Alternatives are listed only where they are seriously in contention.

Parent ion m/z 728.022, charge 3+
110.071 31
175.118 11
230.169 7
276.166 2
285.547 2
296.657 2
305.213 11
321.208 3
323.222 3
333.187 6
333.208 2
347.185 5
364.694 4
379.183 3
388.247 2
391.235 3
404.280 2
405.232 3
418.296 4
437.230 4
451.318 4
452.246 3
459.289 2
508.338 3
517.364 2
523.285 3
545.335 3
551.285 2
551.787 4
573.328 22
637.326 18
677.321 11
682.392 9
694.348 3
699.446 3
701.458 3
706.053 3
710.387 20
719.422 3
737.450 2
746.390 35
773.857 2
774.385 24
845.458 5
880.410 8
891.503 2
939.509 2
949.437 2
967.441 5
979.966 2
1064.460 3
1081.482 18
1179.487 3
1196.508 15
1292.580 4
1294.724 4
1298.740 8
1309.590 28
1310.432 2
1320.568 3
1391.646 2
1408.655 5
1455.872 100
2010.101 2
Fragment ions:
m/z 175.118: y1+ +R
m/z 276.166: y2+ +T
m/z 694.348: y5+ +W(diox)SL
m/z 880.410: y7+ +GE
m/z 967.441: y8+ +S
m/z 1081.482: y9+ +N
m/z 1196.508: y10+ +D
m/z 1309.590: y11+ +L
m/z 1408.655: y12+ +V
m/z 452.246: b1+ +(tmtpro)-M(ox)
m/z 523.285: b2+ +A
m/z 637.326: b3+ +N
m/z 774.385: b4+ +H
m/z 437.230: b5++ +V
m/z 551.285: b7++ +LD
m/z 677.321: y5-NH3+
m/z 949.437: y8-H2O+
m/z 1064.460: y9-NH3+
m/z 1179.487: y10-NH3+
m/z 1292.580: y11-NH3+
m/z 1391.646: y12-NH3+
m/z 459.289: b2-CH4SO+
m/z 573.328: b3-CH4SO+
m/z 710.387: b4-CH4SO+
m/z 379.183: b4-NH3++
m/z 746.390: a4+
m/z 110.071: H immonium
m/z 305.213: tag ion
Best candidate: (tmtpro)-M(ox)ANHVLDNSGEW(diox)SLTR
Confidence in the match: 0.85
Also possible: other 0.15
Mods: a TMTpro tag on the N-terminus, oxidation on M1 and dioxidation on W12; Molecular formula: C85[13C]7H145N25[15N]2O32S; Share of listed intensity explained: 57%; Organism: Mus musculus; Precursor neutral mass: 2181.044 Da

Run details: Material from Mus musculus was analysed. The sample: strain: C57BL/6J; genotype: wild type; mixed in run: ages 6, 15, 24 and 30 months. Proteins were digested with trypsin. Analysis was carried out on Orbitrap Fusion Lumos.